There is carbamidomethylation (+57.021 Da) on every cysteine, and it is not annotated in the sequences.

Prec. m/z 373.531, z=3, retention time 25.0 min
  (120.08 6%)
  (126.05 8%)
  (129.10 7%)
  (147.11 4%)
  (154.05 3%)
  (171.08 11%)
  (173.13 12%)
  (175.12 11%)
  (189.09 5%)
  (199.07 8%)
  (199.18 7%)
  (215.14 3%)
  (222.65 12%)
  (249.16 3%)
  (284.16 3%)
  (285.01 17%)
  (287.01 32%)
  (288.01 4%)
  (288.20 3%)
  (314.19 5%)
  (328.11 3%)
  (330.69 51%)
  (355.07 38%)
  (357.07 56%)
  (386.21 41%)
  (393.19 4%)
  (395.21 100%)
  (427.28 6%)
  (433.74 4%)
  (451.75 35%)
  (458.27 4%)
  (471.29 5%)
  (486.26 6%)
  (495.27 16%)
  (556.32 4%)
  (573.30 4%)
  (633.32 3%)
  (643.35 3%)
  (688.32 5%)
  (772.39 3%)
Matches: {"ESIESEIRR": "confident, 99%"}
Elemental formula: C45H79N15O18 | Calculated monoisotopic mass: 1117.5728 Da | Explained intensity: 55% | Bonds covered: 6 of 8 | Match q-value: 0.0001 | Source protein: Transitional endoplasmic reticulum ATPase (VCP, P55072) | Species: Homo sapiens | Measured neutral mass: 1117.571 Da
Marked peaks:
  (120.08 6%) "?"
  (126.05 8%) "?"
  (129.10 7%) "?"
  (147.11 4%) "?"
  (154.05 3%) "?"
  (171.08 11%) "?"
  (173.13 12%) "?"
  (175.12 11%) "y1"
  (189.09 5%) "a2"
  (199.07 8%) "b2-H2O"
  (199.18 7%) "?"
  (215.14 3%) "?"
  (222.65 12%) "y3++"
  (249.16 3%) "?"
  (284.16 3%) "?"
  (285.01 17%) "?"
  (287.01 32%) "?"
  (288.01 4%) "?"
  (288.20 3%) "?"
  (314.19 5%) "y2-NH3"
  (328.11 3%) "?"
  (330.69 51%) "y5++"
  (355.07 38%) "?"
  (357.07 56%) "?"
  (386.21 41%) "y6-H2O++"
  (393.19 4%) "?"
  (395.21 100%) "y6++"
  (427.28 6%) "y3-NH3"
  (433.74 4%) "?"
  (451.75 35%) "y7++"
  (458.27 4%) "?"
  (471.29 5%) "?"
  (486.26 6%) "y8-H2O++"
  (495.27 16%) "y8++"
  (556.32 4%) "y4-NH3"
  (573.30 4%) "?"
  (633.32 3%) "?"
  (643.35 3%) "y5-NH3"
  (688.32 5%) "?"
  (772.39 3%) "y6-NH3"

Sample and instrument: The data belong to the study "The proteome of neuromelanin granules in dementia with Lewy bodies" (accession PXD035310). The sample was obtained from Homo sapiens. Digestion of the proteins employed trypsin. For these measurements the instrument was Orbitrap Fusion Lumos and fragmentation was done by HCD.